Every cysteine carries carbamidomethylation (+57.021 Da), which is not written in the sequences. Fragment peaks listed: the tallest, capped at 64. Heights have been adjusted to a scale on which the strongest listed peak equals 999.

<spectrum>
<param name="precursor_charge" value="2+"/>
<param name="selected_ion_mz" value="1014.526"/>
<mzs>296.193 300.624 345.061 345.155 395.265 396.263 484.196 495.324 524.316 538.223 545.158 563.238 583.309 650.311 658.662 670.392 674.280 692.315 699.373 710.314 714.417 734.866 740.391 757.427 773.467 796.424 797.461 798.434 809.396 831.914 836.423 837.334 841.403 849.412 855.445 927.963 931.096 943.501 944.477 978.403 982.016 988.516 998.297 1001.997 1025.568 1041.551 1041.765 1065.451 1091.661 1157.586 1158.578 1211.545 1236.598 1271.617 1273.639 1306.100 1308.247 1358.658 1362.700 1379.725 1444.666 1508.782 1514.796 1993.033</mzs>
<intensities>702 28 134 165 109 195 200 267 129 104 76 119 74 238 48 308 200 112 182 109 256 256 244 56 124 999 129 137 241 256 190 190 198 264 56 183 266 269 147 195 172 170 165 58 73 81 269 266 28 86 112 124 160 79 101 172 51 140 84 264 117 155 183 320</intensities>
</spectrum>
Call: (+26.02)-IGVVQFSNDVFPEFYLK, good
PTMs: an acetaldehyde adduct on the N-terminus | Monoisotopic mass: 2027.0404 Da | Matched intensity: 27% | Bonds covered: 8 of 16 | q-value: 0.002 | Protein's organism: Mus musculus | Measured neutral mass: 2027.037 Da
Fragment ions: {"699.373": "y5", "796.424": "y6", "943.501": "y7", "1157.586": "y9", "1271.617": "y10", "1358.658": "y11", "296.193": "b3", "395.265": "b4", "670.392": "b6", "757.427": "b7", "740.391": "b7-NH3"}

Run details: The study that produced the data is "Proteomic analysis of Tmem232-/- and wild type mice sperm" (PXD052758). organism=Mus musculus. Recorded for this sample: material: sperm from caudal epididymis; time: 8 weeks old; multiplexed genotypes: Tmem232 knockout and wild type. Protein cleavage by trypsin. Measured on timsTOF Pro. Multiply charged fragments may be listed at their singly charged m/z, since the data were charge-deconvoluted.